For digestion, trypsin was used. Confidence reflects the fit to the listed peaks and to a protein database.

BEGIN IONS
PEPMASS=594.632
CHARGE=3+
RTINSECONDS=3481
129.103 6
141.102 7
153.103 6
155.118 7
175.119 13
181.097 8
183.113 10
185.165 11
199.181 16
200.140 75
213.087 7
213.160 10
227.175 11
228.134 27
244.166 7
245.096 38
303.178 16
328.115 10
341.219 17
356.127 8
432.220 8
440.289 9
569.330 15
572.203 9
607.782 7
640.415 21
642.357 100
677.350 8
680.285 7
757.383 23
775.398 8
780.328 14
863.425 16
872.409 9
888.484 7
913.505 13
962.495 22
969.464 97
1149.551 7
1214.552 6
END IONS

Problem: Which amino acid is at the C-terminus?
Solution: R = arginine.

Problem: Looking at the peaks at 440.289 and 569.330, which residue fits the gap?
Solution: Here the gap is 129.041, a match for glutamate (E) with its residue mass of 129.043.

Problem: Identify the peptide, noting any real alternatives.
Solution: NILVEPM(+15.99)PDDPLEQR
Certainty: high
Close rivals: none found

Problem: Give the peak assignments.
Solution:
175.12,y1
303.18,y2
432.22,y3
642.36,y5
757.38,y6
872.41,y7
969.46,y8
228.13,b2
341.22,b3
440.29,b4
569.33,b5
1149.55,y10-CH4SO
200.14,a2
185.17,internal LV-CO
199.18,internal IL-CO
213.09,internal PD
213.16,internal LV
227.18,internal IL
245.10,internal PM(+15.99)
328.12,internal PDD
572.20,internal PM(+15.99)PDD

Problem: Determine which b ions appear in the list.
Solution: b2, b3, b4 and b5.

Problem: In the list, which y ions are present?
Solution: y1, y2, y3, y5, y6, y7 and y8.

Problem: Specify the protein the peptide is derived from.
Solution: E2 ubiquitin-conjugating enzyme (SMACR_01081, A0A8S8ZKF3), residues 113 to 127.